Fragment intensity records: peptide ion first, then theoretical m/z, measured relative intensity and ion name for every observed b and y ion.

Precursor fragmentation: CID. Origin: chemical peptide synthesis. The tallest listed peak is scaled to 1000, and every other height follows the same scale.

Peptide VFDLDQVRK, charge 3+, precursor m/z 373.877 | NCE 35
1) 247.144 | 90 "b2"
2) 265.674 | 40 "y4^2"
3) 362.171 | 10 "b3"
4) 379.730 | 30 "y6^2"
5) 437.243 | 1000 "y7^2"
6) 510.777 | 880 "y8^2"
7) 590.282 | 10 "b5"

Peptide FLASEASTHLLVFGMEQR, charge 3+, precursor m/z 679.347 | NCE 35
1) 261.160 | 80 "b2"
2) 303.178 | 40 "y2"
3) 332.197 | 20 "b3"
4) 384.179 | 190 "y6^2"
5) 432.220 | 100 "y3"
6) 433.713 | 100 "y7^2"
7) 472.727 | 40 "b9^2"
8) 490.255 | 10 "y8^2"
9) 529.269 | 150 "b10^2"
10) 546.797 | 30 "y9^2"
11) 548.271 | 20 "b5"
12) 563.261 | 190 "y4"
13) 585.811 | 220 "b11^2"
14) 615.327 | 40 "y10^2"
15) 619.309 | 20 "b6"
16) 620.282 | 590 "y5"
17) 635.346 | 620 "b12^2"
18) 665.850 | 30 "y11^2"
19) 709.366 | 380 "y12^2"
20) 737.390 | 220 "b14^2"
21) 744.885 | 100 "y13^2"
22) 767.350 | 520 "y6"
23) 802.911 | 90 "b15^2"
24) 809.406 | 70 "y14^2"
25) 852.922 | 240 "y15^2"
26) 866.419 | 320 "y7"
27) 867.432 | 220 "b16^2"
28) 888.441 | 1000 "y16^2"
29) 931.461 | 80 "b17^2"
30) 944.447 | 60 "b9"
31) 979.503 | 30 "y8"
32) 1057.531 | 120 "b10"
33) 1092.587 | 10 "y9"
34) 1170.615 | 140 "b11"
35) 1269.684 | 110 "b12"

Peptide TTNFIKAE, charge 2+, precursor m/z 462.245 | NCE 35
1) 148.060 | 50 "y1"
2) 203.103 | 360 "b2"
3) 219.098 | 70 "y2"
4) 317.146 | 70 "b3"
5) 347.193 | 250 "y3"
6) 361.198 | 170 "y6^2"
7) 388.719 | 10 "b7^2"
8) 411.721 | 70 "y7^2"
9) 577.298 | 110 "b5"
10) 607.345 | 330 "y5"
11) 705.393 | 50 "b6"
12) 721.388 | 1000 "y6"
13) 776.430 | 90 "b7"
14) 822.436 | 20 "y7"

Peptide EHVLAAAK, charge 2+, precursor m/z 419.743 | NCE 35
1) 147.113 | 90 "y1"
2) 218.150 | 100 "y2"
3) 237.158 | 20 "y5^2"
4) 240.134 | 10 "b4^2"
5) 267.109 | 350 "b2"
6) 275.653 | 30 "b5^2"
7) 286.692 | 60 "y6^2"
8) 289.187 | 270 "y3"
9) 311.171 | 20 "b6^2"
10) 346.690 | 50 "b7^2"
11) 355.221 | 430 "y7^2"
12) 360.224 | 430 "y4"
13) 366.177 | 170 "b3"
14) 473.308 | 640 "y5"
15) 479.261 | 50 "b4"
16) 550.298 | 40 "b5"
17) 572.377 | 1000 "y6"
18) 621.336 | 40 "b6"
19) 692.373 | 100 "b7"
20) 709.436 | 30 "y7"

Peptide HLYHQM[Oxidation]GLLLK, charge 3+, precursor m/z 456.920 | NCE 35
1) 130.602 | 54 "y2^2"
2) 147.113 | 162 "y1"
3) 251.150 | 297 "b2"
4) 260.197 | 135 "y2"
5) 276.140 | 162 "b4^2"
6) 340.169 | 406 "b5^2"
7) 373.281 | 135 "y3"
8) 409.744 | 351 "y7^2"
9) 413.687 | 162 "b6^2"
10) 414.214 | 162 "b3"
11) 442.198 | 324 "b7^2"
12) 478.273 | 189 "y8^2"
13) 486.365 | 27 "y4"
14) 498.740 | 757 "b8^2"
15) 543.386 | 270 "y5"
16) 551.273 | 432 "b4"
17) 555.282 | 1000 "b9^2"
18) 559.805 | 729 "y9^2"
19) 611.824 | 270 "b10^2"
20) 616.347 | 297 "y10^2"
21) 690.422 | 135 "y6"
22) 818.480 | 54 "y7"

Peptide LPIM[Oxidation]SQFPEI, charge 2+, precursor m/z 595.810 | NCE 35
1) 211.144 | 30 "b2"
2) 261.145 | 30 "y2"
3) 324.228 | 20 "b3"
4) 358.197 | 770 "y3"
5) 471.264 | 30 "b4"
6) 505.266 | 210 "y4"
7) 558.296 | 40 "b5"
8) 633.324 | 20 "y5"
9) 686.354 | 240 "b6"
10) 720.356 | 40 "y6"
11) 833.423 | 1000 "b7"
12) 867.392 | 20 "y7"
13) 930.475 | 20 "b8"
14) 1059.518 | 240 "b9"

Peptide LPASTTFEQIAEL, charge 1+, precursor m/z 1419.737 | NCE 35
1) 571.309 | 20 "b6"
2) 702.367 | 40 "y6"
3) 718.377 | 30 "b7"
4) 847.420 | 110 "b8"
5) 849.435 | 20 "y7"
6) 950.483 | 20 "y8"
7) 975.478 | 500 "b9"
8) 1051.531 | 10 "y9"
9) 1088.562 | 610 "b10"
10) 1138.563 | 20 "y10"
11) 1159.599 | 400 "b11"
12) 1209.600 | 30 "y11"
13) 1288.642 | 1000 "b12"
14) 1306.652 | 70 "y12"

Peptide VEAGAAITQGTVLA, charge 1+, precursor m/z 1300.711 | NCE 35
1) 588.335 | 33 "y6"
2) 612.335 | 56 "b7"
3) 689.383 | 100 "y7"
4) 713.383 | 33 "b8"
5) 802.467 | 33 "y8"
6) 841.441 | 111 "b9"
7) 873.504 | 22 "y9"
8) 898.463 | 56 "b10"
9) 944.541 | 11 "y10"
10) 999.511 | 178 "b11"
11) 1072.600 | 56 "y12"
12) 1098.579 | 1000 "b12"
13) 1211.663 | 689 "b13"